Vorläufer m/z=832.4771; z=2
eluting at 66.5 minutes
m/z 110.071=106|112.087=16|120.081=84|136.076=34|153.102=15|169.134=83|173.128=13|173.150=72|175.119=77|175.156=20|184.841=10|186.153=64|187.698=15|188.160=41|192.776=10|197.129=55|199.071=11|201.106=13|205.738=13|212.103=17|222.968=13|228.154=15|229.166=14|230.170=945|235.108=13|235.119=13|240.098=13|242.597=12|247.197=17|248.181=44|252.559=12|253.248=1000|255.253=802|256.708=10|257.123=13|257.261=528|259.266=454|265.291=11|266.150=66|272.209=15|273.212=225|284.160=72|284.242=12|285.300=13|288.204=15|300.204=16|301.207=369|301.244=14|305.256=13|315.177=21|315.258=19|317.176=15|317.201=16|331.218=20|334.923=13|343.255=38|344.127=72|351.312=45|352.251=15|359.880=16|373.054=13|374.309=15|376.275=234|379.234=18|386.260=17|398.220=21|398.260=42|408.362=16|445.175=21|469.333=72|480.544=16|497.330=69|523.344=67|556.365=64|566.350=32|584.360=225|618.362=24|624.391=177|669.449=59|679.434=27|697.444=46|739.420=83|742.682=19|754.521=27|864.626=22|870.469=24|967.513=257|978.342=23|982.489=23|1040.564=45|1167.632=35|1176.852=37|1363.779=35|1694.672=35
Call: (tmt)-APVSLPMDTFK(tmt) (confidence 0.99)
Theoretical neutral mass: 1662.9421 Da
Matched intensity: 44%
Species: Pisum sativum
Order not shown by the fragments: P6-M7
Explained peaks:
230.170: intact tag
301.207: b1
967.513: y6
376.275: y1
584.360: b4
273.212: a1
624.391: y3
120.081: immonium F
739.420: y4
284.160: int PVS
469.333: a3
344.127: int PMD
497.330: b3
523.344: y2
266.150: int PVS-H2O
556.365: a4
669.449: a5
697.444: b5
1040.564: b8
398.260: b2
1167.632: y8
566.350: b4-H2O
679.434: b5-H2O
445.175: int PMDT

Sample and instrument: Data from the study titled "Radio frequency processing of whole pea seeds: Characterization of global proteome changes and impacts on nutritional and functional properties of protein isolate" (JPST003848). Biological source: Lathyrus oleraceus subsp. oleraceus. Sample conditions: material: seed protein isolate. Cleaved with trypsin. Data were collected on Q Exactive.